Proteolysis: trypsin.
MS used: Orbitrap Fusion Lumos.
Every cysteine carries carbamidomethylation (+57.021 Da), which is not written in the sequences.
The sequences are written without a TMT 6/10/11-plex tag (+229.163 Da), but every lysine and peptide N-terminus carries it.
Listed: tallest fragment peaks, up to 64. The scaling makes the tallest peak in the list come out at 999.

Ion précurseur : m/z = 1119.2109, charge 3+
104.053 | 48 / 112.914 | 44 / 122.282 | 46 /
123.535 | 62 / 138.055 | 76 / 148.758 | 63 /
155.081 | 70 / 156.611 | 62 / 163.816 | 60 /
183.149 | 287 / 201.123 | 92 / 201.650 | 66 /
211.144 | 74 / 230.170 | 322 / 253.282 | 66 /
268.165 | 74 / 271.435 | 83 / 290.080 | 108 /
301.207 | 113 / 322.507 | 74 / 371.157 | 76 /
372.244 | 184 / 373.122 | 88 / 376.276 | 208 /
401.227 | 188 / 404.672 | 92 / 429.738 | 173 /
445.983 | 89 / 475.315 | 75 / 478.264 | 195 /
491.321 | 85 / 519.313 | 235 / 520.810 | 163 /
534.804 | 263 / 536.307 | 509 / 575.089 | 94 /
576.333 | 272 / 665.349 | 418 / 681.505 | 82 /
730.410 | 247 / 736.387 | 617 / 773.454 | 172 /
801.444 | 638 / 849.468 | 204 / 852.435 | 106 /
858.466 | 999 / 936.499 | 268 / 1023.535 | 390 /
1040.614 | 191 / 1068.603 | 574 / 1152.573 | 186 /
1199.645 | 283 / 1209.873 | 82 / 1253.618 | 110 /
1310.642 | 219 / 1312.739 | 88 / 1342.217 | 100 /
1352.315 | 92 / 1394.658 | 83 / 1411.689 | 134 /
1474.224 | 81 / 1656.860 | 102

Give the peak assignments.
376.276: y1, 536.307: y2, 665.349: y3, 736.387: y4, 849.468: y5, 936.499: y6, 1023.535: y7, 1152.573: y8, 1253.618: y9, 1310.642: y10, 1411.689: y11, 301.207: b1, 372.244: b2, 519.313: b3, 576.333: b4, 730.410: b6, 801.444: b7, 858.466: b8, 1068.603: b10, 1199.645: b11, 1312.739: b12, 1394.658: y11-NH3, 491.321: a3, 773.454: a7, 1040.614: a10, 155.081: int. GP, 183.149: int. PI-CO, 201.123: int. SL, 211.144: int. PI, 268.165: int. GPI, 290.080: int. EC, 104.053: imm(M), 230.170: intact tag

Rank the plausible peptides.
AAFGPGAGPIMLDEVECTGTESSLAECK (confident)

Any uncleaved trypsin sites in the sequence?
Zero missed sites.

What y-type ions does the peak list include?
y1, y2, y3, y4, y5, y6, y7, y8, y9, y10 and y11.